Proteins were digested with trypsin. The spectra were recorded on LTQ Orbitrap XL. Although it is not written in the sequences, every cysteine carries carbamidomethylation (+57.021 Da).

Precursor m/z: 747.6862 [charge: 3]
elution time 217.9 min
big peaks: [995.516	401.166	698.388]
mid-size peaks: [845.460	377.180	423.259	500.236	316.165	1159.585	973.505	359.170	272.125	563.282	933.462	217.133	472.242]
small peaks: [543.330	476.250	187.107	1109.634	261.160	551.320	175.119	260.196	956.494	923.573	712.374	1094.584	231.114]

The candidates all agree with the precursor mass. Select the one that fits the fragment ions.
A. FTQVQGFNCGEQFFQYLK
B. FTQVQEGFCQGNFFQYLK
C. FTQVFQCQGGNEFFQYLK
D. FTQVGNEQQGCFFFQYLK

A (FTQVQGFNCGEQFFQYLK).

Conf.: 0.99
Fragment annotation: 260.20 -> y2, 423.26 -> y3, 551.32 -> y4, 698.39 -> y5, 845.46 -> y6, 973.51 -> y7, 1159.59 -> y9, 377.18 -> b3, 476.25 -> b4, 956.49 -> y7-NH3, 231.11 -> b2-H2O, 359.17 -> b3-H2O
Probable co-eluting peptide: AEALGEGPILPWLK [z=2] - 272.13 -> b3, 543.33 -> y4, 923.57 -> y8, 1109.63 -> y10